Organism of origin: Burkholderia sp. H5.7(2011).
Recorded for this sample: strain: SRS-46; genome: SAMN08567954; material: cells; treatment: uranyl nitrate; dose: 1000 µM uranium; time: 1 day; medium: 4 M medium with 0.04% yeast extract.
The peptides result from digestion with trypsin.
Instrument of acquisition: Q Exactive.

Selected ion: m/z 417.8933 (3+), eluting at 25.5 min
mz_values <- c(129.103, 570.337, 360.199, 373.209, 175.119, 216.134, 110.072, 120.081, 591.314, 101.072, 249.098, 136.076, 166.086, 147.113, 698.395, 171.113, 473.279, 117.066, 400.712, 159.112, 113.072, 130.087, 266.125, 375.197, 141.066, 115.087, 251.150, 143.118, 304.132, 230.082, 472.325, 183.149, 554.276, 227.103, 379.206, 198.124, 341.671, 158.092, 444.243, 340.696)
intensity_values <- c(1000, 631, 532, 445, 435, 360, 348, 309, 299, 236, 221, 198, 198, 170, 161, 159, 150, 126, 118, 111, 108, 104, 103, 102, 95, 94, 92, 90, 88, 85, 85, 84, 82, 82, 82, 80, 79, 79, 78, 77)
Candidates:
  [+57.0215]-VM[+15.9949]IHQPLGGAR | 0.75
  VM[+15.9949]IH[+57.0215]QPLGGAR | 0.10
  other | 0.15
Observed mass: 1250.658 Da
Peak annotations, assuming the first: 101.072 is immonium Q, 110.072 is immonium H, 129.103 is a1, 143.118 is int. LG-CO, 158.092 is y1-NH3, 171.113 is int. LG, 175.119 is y1, 251.150 is int. IH, 266.125 is int. HQ, 304.132 is b2, 341.671 is b5++, 360.199 is y4, 379.206 is int. IHQ, 473.279 is y5, 554.276 is b4, 570.337 is y6, 698.395 is y7